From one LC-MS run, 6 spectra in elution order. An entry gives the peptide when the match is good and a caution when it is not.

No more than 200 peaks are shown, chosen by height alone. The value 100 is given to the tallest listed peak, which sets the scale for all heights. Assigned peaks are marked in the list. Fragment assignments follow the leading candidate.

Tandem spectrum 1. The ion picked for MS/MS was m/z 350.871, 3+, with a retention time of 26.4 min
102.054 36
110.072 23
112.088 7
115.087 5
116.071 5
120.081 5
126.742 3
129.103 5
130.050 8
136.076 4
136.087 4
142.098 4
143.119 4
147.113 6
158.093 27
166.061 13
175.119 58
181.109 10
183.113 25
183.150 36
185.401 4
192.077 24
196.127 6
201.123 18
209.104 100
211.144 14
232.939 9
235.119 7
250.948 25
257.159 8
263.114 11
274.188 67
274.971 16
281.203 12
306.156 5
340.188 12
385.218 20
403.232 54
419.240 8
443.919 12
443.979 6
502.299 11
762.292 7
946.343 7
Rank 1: unidentified

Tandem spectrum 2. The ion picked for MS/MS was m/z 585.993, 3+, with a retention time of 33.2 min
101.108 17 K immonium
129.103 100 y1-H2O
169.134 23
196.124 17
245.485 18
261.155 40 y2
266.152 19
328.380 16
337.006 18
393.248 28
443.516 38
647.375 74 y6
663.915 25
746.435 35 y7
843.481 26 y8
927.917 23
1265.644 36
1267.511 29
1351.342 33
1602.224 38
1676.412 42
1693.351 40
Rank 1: VKNTVEGNAPVSISVNK
Match confidence: 90%
Mods: none
Theoretical neutral mass: 1754.9527 Da
Stretches of unproven order: V1-A9, S12-V15, N16-K17

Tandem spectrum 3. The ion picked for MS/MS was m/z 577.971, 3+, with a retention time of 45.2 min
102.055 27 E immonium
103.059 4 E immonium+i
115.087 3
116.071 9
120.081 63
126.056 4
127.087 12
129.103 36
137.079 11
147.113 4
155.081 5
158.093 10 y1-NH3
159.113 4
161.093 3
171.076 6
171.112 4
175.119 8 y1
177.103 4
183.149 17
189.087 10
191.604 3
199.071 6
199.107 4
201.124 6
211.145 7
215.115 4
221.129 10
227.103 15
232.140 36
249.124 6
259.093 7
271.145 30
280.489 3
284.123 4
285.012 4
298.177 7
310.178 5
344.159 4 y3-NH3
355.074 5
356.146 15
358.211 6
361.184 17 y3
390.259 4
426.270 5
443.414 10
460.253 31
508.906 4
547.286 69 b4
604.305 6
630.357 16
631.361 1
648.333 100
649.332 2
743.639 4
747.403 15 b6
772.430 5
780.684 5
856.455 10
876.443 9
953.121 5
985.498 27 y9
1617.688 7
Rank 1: KMMRVTLPDAVEADR
Match confidence: 35%
Runners-up: something unlisted [65%]

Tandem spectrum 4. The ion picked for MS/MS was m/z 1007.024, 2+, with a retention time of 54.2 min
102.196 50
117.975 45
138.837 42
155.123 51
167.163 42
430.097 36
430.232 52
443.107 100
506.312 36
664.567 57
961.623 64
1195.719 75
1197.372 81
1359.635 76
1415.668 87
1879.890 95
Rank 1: unknown

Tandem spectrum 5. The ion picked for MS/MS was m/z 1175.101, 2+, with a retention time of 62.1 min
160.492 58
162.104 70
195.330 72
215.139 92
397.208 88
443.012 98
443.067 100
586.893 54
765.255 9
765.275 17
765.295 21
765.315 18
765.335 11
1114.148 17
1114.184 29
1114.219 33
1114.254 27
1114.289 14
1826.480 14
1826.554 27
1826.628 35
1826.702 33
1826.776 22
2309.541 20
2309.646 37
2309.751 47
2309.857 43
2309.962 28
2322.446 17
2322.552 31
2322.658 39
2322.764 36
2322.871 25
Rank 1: unassigned

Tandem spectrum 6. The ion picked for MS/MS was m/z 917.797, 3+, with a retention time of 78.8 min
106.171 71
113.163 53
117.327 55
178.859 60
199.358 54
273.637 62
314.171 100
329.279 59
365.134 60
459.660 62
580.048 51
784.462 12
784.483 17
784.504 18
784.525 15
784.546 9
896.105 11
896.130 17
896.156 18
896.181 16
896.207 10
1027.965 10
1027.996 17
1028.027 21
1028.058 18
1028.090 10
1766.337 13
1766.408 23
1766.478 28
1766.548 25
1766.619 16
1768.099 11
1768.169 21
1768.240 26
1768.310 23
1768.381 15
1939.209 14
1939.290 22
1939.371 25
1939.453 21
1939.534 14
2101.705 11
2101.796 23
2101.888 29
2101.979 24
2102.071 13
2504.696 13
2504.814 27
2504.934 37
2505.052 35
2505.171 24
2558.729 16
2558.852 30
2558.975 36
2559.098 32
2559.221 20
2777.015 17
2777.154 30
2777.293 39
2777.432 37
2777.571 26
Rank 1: no peptide assigned

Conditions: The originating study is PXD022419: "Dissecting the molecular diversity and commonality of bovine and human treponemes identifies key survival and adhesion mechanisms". Conditions of this sample: material: cell pellet. Digestion protease: trypsin. The instrument used was Q Exactive.